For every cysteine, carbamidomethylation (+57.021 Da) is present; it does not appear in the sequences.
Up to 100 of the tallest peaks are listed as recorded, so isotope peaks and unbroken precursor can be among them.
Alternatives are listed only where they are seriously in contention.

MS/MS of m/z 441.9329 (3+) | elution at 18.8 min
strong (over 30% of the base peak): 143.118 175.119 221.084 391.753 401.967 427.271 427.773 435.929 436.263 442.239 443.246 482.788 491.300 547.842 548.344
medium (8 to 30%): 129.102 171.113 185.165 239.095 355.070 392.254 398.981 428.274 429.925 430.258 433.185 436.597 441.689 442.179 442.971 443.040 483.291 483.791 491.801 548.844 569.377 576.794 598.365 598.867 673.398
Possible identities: {"QTLQAGRPAILR": "99%"}
PTMs: none; Molecular formula: C57H102N20O16; Calculated mass: 1322.7783 Da; Error: -1.1 ppm; Intensity explained: 58%; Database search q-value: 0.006; Measured neutral mass: 1322.777 Da; Residues the ladder does not order: G6-R7, P8-L11
Peaks accounted for: y8++ (427.271) | prec-H2O+++ (435.929) | y9++ (491.300) | prec-H2O+++ M+1 (436.263) | y10++ (547.842) | y8++ M+1 (427.773) | y9-NH3++ (482.788) | y1 (175.119) | y10++ M+1 (548.344) | y7++ (391.753) | y5 (569.377) | prec-H2O+++ M+2 (436.597) | y10++ M+2 (548.844) | y9++ M+1 (491.801) | y7++ M+1 (392.254) | y11++ (598.365) | y9-NH3++ M+1 (483.291) | y11++ M+1 (598.867) | y9-NH3++ M+2 (483.791) | y8++ M+2 (428.274)

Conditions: Sample details: material: biological traces on historical clothing; extract: SDS-PAGE single band, trypsin digest. The proteins underwent trypsin digestion. The measurements were made on Orbitrap Astral.